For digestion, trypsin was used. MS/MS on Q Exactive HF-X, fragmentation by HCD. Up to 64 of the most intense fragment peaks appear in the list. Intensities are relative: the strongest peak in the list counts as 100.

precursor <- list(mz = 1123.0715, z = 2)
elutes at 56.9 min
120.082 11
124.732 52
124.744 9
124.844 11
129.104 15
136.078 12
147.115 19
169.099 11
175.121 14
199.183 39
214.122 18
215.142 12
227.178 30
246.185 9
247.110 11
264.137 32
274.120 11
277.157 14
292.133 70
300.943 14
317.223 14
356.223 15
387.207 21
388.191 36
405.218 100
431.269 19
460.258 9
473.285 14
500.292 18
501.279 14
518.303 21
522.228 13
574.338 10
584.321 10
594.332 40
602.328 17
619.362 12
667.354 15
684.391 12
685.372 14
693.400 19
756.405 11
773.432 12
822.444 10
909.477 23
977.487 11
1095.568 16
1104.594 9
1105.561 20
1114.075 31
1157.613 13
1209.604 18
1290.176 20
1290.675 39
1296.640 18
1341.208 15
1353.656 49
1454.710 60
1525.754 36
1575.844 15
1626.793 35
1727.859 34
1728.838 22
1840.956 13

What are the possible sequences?
QYLLTTATGSNWSEVYNAVK [very high]

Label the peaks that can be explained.
147.115,y1
246.185,y2
317.223,y3
431.269,y4
594.332,y5
693.400,y6
822.444,y7
909.477,y8
1095.568,y9
1209.604,y10
1296.640,y11
1353.656,y12
1454.710,y13
1525.754,y14
1626.793,y15
1727.859,y16
292.133,b2
405.218,b3
518.303,b4
129.104,y1-H2O
274.120,b2-H2O
387.207,b3-H2O
388.191,b3-NH3
500.292,b4-H2O
501.279,b4-NH3
602.328,b5-NH3
773.432,b7-H2O
264.137,a2
1114.075,precursor-H2O^2
199.183,internal LL-CO
215.142,internal LT
227.178,internal LL
277.157,internal YL
136.078,immonium Y

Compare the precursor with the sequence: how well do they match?
Using the theoretical m/z of 1123.0604, one obtains an error of +9.9 ppm.

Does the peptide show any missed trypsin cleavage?
No, none.

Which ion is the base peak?
mz=405.218; ion=b3; description=the first 3 residues (QYL), charge 1+